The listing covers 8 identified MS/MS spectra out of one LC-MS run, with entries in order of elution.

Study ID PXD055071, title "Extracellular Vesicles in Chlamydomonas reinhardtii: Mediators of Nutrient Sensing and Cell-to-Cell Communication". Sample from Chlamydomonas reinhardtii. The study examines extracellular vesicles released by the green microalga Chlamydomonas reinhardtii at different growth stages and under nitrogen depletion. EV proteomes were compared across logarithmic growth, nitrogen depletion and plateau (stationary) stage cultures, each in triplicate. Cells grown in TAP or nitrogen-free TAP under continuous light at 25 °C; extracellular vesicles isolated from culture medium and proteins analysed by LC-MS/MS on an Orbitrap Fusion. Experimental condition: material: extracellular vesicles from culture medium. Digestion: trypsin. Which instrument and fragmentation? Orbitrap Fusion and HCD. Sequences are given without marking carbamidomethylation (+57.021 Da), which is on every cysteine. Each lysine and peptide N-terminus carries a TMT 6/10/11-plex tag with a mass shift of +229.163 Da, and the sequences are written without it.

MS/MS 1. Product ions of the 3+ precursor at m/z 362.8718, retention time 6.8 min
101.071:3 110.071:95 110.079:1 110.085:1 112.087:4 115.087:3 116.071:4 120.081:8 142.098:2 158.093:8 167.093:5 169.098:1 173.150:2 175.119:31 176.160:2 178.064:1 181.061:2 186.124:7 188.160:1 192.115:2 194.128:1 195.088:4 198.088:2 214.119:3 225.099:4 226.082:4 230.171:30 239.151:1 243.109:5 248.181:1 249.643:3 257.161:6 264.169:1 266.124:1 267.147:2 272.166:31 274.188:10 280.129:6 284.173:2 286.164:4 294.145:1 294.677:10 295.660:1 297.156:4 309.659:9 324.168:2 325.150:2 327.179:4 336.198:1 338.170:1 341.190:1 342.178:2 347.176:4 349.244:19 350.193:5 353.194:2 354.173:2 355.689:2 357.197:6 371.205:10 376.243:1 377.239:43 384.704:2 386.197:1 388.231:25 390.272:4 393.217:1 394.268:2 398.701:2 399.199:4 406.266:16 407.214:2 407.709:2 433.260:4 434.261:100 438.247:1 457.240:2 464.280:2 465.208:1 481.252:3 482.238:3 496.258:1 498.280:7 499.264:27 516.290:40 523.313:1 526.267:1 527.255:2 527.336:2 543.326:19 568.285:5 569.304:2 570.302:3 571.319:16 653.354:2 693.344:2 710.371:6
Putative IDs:
- FGHQNVR | 0.99
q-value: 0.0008
Fragment ions:
y1	175.119
y2	274.188
y3	388.231
y4	516.290
y5	653.354
y5^2	327.179
y6	710.371
y6^2	355.689
b1	377.239
b2	434.261
b3	571.319
b3^2	286.164
b4^2	350.193
b5^2	407.214
y1-NH3	158.093
y2-NH3	257.161
y3-NH3	371.205
y4-H2O	498.280
y4-NH3	499.264
y6-NH3	693.344
y6-NH3^2	347.176
b4-H2O^2	341.190
b5-NH3^2	398.701
a1	349.244
a2	406.266
a3	543.326
precursor-NH3^3	357.197
int. GH-CO	167.093
int. NV-CO	186.124
int. GH	195.088
int. NV	214.119
int. QN	243.109
int. HQ	266.124
int. QNV	342.178
imm(Q)	101.071
imm(H)	110.071
imm(R-NH3)	112.087
imm(F)	120.081
cleaved tag	230.171

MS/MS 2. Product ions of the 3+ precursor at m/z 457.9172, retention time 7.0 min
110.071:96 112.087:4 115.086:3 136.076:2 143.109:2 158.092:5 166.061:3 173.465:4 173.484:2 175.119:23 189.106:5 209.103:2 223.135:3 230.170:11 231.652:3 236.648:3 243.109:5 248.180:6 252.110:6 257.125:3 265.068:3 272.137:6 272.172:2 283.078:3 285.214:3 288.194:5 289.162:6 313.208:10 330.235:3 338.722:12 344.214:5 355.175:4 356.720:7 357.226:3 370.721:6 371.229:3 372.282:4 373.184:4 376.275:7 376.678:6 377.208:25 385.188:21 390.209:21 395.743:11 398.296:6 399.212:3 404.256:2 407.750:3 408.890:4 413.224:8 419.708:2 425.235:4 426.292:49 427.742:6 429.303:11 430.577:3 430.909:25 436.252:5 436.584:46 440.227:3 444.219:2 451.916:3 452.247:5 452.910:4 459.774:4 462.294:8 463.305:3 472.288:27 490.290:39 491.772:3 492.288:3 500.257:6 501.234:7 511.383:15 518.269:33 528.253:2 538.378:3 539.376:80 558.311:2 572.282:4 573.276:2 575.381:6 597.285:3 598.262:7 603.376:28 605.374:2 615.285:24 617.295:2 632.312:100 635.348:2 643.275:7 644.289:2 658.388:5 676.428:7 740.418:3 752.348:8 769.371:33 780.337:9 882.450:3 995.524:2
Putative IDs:
- M[Oxidation]LIHNQTNR | 0.99
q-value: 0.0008
Fragment ions:
y1	175.119
y2	289.162
y3	390.209
y4	518.269
y5	632.312
y6	769.371
y6^2	385.188
y7	882.450
b1	377.208
b2	490.290
b3	603.376
b4^2	370.721
b5^2	427.742
b6^2	491.772
y1-NH3	158.092
y2-NH3	272.137
y3-NH3	373.184
y4-H2O	500.257
y5-NH3	615.285
y6-NH3	752.348
y6-NH3^2	376.678
b2-CH4SO	426.292
b3-CH4SO	539.376
a2	462.294
a3	575.381
precursor-CH4SO^3	436.584
precursor-H2O^3	451.916
precursor-NH3^3	452.247
int. NQ	243.109
int. HN	252.110
imm(H)	110.071
imm(R-NH3)	112.087
cleaved tag	230.170

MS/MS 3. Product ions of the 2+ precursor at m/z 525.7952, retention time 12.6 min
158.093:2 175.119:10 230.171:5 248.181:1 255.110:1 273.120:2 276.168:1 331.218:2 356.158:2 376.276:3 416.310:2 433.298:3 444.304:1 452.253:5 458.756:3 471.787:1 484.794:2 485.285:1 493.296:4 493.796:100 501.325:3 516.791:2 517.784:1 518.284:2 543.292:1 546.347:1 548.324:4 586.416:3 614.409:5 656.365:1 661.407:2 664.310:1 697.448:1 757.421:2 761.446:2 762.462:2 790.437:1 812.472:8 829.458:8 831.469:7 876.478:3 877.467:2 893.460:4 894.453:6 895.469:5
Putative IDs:
- TIGLM[Oxidation]DR | 0.90
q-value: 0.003
Fragment ions:
y1	175.119
b1	331.218
b2	444.304
b3	501.325
b4	614.409
b5	761.446
b6	876.478
y1-NH3	158.093
y2-NH3	273.120
y5-CH4SO	543.292
b5-CH4SO	697.448
b6-CH4SO	812.472
a2	416.310
a4	586.416
precursor-CH4SO^2	493.796
precursor-H2O^2	516.791
cleaved tag	230.171

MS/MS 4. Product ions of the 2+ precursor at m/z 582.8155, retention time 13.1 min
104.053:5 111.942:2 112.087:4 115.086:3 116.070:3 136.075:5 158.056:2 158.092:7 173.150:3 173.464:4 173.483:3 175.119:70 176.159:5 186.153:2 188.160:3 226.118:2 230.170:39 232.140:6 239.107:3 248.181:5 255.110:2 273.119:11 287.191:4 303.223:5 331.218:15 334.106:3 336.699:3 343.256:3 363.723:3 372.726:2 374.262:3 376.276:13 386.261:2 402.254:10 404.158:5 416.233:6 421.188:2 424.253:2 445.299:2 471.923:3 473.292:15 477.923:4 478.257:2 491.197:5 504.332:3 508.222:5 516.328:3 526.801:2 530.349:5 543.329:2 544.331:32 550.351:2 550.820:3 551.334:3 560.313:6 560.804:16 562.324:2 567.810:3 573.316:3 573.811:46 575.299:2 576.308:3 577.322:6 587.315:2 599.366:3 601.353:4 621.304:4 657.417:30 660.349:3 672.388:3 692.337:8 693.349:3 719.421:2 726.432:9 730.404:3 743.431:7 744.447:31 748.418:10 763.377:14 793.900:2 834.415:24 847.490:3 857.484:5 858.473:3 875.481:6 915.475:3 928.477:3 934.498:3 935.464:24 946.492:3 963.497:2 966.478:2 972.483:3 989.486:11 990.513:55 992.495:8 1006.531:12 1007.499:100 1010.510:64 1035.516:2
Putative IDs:
- TAAALSMDR | 0.99
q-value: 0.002
Fragment ions:
y1	175.119
y3	421.188
y4	508.222
y5	621.304
y6	692.337
y7	763.377
y8	834.415
b1	331.218
b2	402.254
b3	473.292
b4	544.331
b5	657.417
b6	744.447
b7	875.481
b8	990.513
y1-NH3	158.092
y2-NH3	273.119
y3-NH3	404.158
y4-NH3	491.197
b6-H2O	726.432
b7-H2O	857.484
a1	303.223
a2	374.262
a3	445.299
a7	847.490
precursor-H2O^2	573.811
int. SMD	334.106
imm(M)	104.053
imm(R-NH3)	112.087
cleaved tag	230.170

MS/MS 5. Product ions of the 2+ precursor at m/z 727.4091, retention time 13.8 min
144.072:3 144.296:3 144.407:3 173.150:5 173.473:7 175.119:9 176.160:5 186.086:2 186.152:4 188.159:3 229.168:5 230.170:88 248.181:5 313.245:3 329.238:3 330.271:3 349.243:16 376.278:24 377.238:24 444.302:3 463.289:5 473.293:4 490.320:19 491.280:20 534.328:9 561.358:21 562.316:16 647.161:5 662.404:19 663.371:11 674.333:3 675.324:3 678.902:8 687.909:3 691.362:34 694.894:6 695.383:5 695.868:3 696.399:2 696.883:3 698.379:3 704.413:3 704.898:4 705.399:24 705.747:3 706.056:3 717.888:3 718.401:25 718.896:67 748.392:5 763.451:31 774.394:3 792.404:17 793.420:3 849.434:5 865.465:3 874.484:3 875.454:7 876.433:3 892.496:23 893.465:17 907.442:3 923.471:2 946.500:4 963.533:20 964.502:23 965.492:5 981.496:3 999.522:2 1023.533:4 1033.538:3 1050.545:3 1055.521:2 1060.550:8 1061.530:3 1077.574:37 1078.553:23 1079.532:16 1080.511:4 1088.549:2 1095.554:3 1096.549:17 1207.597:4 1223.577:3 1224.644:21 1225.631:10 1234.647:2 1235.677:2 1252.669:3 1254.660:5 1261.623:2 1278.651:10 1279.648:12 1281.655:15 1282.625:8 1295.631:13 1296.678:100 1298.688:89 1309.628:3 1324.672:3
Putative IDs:
- FNAETTANK | 0.99
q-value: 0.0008
Fragment ions:
y1	376.278
y2	490.320
y3	561.358
y4	662.404
y5	763.451
y6	892.496
y7	963.533
y8	1077.574
b1	377.238
b2	491.280
b3	562.316
b4	691.362
b5	792.404
b6	893.465
b7	964.502
b8	1078.553
y2-NH3	473.293
y6-H2O	874.484
y8-NH3	1060.550
b4-NH3	674.333
b5-H2O	774.394
b6-H2O	875.454
b6-NH3	876.433
b7-H2O	946.500
b8-NH3	1061.530
a1	349.243
a2	463.289
a3	534.328
a4	663.371
a6	865.465
a8	1050.545
precursor-H2O^2	718.401
precursor-NH3^2	718.896
int. NA	186.086
cleaved tag	230.170

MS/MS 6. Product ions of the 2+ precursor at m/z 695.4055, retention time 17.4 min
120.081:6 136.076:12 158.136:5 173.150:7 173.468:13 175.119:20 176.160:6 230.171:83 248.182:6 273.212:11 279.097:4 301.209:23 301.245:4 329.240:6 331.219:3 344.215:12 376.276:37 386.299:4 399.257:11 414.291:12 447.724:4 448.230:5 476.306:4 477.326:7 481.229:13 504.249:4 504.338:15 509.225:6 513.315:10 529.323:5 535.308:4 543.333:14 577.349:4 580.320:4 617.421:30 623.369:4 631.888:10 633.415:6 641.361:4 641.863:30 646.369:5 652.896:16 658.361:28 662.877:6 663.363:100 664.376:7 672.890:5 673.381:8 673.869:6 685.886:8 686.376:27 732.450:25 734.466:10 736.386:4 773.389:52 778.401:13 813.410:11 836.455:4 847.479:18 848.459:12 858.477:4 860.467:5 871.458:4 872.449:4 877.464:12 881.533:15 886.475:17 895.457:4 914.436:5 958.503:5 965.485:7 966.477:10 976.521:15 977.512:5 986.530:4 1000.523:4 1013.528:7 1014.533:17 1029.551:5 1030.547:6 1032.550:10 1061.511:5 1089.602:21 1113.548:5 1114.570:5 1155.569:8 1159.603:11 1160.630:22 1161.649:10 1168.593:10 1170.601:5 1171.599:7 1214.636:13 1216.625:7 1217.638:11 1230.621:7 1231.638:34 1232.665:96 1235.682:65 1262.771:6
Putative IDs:
- ALEDDIQK | 0.99
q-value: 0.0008
Fragment ions:
y1	376.276
y2	504.338
y3	617.421
y4	732.450
y5	847.479
y6	976.521
y7	1089.602
b1	301.209
b2	414.291
b3	543.333
b4	658.361
b5	773.389
b6	886.475
b7	1014.533
y6-H2O	958.503
a1	273.212
a2	386.299
a6	858.477
cleaved tag	230.171

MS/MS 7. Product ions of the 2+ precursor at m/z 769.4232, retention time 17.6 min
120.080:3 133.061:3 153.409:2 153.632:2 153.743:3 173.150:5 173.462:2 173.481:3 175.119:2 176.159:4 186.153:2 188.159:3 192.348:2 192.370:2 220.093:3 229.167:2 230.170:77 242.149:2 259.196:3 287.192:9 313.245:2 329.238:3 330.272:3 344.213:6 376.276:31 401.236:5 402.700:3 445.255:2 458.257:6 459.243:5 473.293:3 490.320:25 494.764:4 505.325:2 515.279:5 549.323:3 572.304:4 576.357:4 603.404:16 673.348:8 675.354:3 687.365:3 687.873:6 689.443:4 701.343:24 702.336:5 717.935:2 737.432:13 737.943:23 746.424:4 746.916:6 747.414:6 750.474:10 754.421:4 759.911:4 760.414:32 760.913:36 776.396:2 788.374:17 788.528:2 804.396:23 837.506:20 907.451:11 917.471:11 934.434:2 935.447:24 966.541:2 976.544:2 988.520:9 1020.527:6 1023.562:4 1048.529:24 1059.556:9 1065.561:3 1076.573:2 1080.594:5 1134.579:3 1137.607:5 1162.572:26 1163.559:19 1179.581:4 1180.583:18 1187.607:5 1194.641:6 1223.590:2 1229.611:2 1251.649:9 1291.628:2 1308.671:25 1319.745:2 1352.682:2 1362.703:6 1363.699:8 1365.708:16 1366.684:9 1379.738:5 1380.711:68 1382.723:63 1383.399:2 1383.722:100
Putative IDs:
- GGGGGGESFLNK | 0.99
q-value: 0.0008
Fragment ions:
y1	376.276
y2	490.320
y3	603.404
y4	750.474
y5	837.506
y6	966.541
y7	1023.562
y8	1080.594
y9	1137.607
y10	1194.641
y11	1251.649
b1	287.192
b2	344.213
b3	401.236
b4	458.257
b5	515.279
b6	572.304
b7	701.343
b8	788.374
b9	935.447
b10	1048.529
b11	1162.572
y2-NH3	473.293
a1	259.196
a7	673.348
a9	907.451
a10	1020.527
a11	1134.579
precursor-H2O^2	760.414
precursor-NH3^2	760.913
imm(F)	120.080
cleaved tag	230.170

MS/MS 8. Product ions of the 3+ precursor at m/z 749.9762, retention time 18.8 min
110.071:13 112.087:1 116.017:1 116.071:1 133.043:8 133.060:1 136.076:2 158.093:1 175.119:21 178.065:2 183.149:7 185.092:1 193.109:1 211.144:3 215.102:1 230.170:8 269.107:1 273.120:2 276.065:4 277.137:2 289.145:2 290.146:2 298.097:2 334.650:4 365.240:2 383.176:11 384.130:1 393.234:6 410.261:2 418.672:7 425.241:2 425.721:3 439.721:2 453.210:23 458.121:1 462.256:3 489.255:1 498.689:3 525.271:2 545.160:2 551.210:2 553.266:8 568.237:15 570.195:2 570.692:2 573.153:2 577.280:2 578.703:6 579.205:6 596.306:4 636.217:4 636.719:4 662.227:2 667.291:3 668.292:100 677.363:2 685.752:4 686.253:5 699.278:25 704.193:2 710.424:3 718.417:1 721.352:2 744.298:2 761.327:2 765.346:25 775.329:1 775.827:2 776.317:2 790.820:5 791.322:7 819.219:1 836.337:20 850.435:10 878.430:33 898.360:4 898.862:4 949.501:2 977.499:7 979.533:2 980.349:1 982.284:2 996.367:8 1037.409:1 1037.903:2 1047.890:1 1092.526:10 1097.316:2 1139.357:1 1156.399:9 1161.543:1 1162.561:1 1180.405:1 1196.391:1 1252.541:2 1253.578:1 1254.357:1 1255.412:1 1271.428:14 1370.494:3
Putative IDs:
- YCDPIVDCCHMDYDR | 0.99
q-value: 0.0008
Fragment ions:
y1	175.119
y2	290.146
y3	453.210
y4	568.237
y5	699.278
y6	836.337
y6^2	418.672
y7	996.367
y7^2	498.689
y8	1156.399
y8^2	578.703
y9	1271.428
y9^2	636.217
y10	1370.494
y10^2	685.752
y12^2	790.820
b1	393.234
b2	553.266
b3	668.292
b4	765.346
b5	878.430
b6	977.499
b7	1092.526
b10^2	775.329
b12^2	898.360
b14^2	1037.409
y1-NH3	158.093
y2-NH3	273.120
y4-NH3	551.210
y8-NH3^2	570.195
a1	365.240
a2	525.271
a5	850.435
a6	949.501
precursor-NH3^3	744.298
int. PI-CO	183.149
int. PI	211.144
int. VD	215.102
int. HM	269.107
int. CD	276.065
int. CH	298.097
int. DPIV	425.241
int. DCCH	573.153
imm(H)	110.071
imm(R-NH3)	112.087
imm(C(cam))	133.043
imm(Y)	136.076
cleaved tag	230.170
y8-NH3^2 isotope	570.692
y8^2 isotope	579.205
y9^2 isotope	636.719
y10^2 isotope	686.253
b10^2 isotope	775.827
y12^2 isotope	791.322
b12^2 isotope	898.862
b14^2 isotope	1037.903